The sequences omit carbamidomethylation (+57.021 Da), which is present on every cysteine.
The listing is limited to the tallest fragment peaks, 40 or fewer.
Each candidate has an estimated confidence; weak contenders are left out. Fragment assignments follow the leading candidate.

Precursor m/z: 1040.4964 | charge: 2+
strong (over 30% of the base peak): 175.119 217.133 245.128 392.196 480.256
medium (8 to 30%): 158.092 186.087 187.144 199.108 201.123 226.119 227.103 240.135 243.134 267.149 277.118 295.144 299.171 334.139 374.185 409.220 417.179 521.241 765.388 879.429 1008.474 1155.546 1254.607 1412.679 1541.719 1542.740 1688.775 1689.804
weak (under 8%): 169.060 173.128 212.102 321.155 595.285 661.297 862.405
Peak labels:
- y1 +R, 175.119
- y3 +AY, 409.220
- y4 +A, 480.256
- y5 +D, 595.285
- y7 +GI, 765.388
- y8 +N, 879.429
- y9 +E, 1008.474
- y10 +F, 1155.546
- y11 +V, 1254.607
- y13 +GT, 1412.679
- y14 +E, 1541.719
- y15 +F, 1688.775
- b2 +FP, 245.128
- b3 +F, 392.196
- y1-NH3, 158.092
- y2-NH3, 321.155
- y8-NH3, 862.405
- b3-H2O, 374.185
- a2, 217.133
- int(TV-CO), 173.128
- int(TV), 201.123
- int(FF-CO), 267.149
- int(FE), 277.118
- int(FF), 295.144
- int(FEG), 334.139
- int(PFFE), 521.241
Top hit: FPFFEGTVFENGIDAAYR [99%]
Elemental formula: C99H134N22O28 | Monoisotopic mass: 2078.9738 Da | Explained intensity: 79% | Backbone bonds with an ion: 13 of 17 | Peptide ends: one end was not made by the enzyme

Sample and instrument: The peptides result from digestion with trypsin. Dissociation method: HCD.